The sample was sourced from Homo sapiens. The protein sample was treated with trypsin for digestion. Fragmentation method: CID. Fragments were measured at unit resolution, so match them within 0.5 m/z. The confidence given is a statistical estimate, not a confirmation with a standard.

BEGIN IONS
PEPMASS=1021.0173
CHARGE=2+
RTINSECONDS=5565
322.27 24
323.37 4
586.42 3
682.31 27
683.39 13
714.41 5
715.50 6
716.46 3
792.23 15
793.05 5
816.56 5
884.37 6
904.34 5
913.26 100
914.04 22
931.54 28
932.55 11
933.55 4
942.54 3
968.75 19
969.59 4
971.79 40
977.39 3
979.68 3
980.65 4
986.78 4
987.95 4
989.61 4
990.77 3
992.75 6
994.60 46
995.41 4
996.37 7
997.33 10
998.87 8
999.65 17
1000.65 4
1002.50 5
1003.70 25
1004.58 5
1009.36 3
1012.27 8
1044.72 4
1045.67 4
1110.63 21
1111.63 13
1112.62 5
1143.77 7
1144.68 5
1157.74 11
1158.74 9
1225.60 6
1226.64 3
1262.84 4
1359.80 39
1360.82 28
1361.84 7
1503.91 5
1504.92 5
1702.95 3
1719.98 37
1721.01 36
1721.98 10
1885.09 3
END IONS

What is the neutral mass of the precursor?
The value is 2040.020 Da, the product of (m/z − 1.00728) and 2.

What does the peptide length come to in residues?
Its length is 16 residues.

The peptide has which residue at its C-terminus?
It is arginine (R).

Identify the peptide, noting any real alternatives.
TDLEK(+229.16)DIISDTSGDFR
How sure: 99%
Close rivals: none close

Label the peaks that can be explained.
| m/z | ion |
|---|---|
| 322.27 | y2+ |
| 682.31 | y6+ |
| 884.37 | y8+ |
| 997.33 | y9+ |
| 1110.63 | y10+ |
| 1225.60 | y11+ |
| 792.23 | y12++ |
| 913.26 | y14++ |
| 816.56 | b5+ |
| 931.54 | b6+ |
| 1044.72 | b7+ |
| 1157.74 | b8+ |
| 1359.80 | b10+ |
| 1719.98 | b14+ |
| 980.65 | y9-NH3+ |
| 1702.95 | b14-NH3+ |
| 1012.27 | parent-H2O++ |
| 683.39 | y6+ 13C |
| 932.55 | b6+ 13C |
| 1111.63 | y10+ 13C |
| 1158.74 | b8+ 13C |
| 1226.64 | y11+ 13C |
| 1360.82 | b10+ 13C |
| 1721.01 | b14+ 13C |